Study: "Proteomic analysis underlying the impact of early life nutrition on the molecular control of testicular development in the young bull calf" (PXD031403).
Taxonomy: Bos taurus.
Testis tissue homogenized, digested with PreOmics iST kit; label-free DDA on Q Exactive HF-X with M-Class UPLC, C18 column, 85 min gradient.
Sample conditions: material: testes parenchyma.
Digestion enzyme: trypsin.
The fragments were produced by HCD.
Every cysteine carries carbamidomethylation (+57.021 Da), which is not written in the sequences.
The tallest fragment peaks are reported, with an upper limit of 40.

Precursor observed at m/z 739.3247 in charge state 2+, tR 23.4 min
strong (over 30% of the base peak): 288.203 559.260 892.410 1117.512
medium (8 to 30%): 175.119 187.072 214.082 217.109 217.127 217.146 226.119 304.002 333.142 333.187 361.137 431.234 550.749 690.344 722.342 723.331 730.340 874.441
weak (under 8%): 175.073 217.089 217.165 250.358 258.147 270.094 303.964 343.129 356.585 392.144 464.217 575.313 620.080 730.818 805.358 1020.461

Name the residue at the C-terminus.
Arginine, R.

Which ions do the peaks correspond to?
ion	m/z
y1	175.119
y3	333.187
y5	575.313
y6	690.344
y7	805.358
y8	892.410
y9	1020.461
y10	1117.512
y10^2	559.260
b2	175.073
b4	361.137
y10-17^2	550.749
b3-18	214.082
b4-18	343.129
a4	333.142
prec-17^2	730.818
internal-GE	187.072
internal-PQ	226.119

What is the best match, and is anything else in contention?
SSGEPQSDDIEASR
Confidence in the match: 0.99

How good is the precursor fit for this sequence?
The computed m/z is 739.3237; the error is therefore +1.4 ppm.

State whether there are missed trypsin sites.
There are none.

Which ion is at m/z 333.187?
Peak m/z 333.187 -> y3: the last 3 residues (ASR), charge 1+.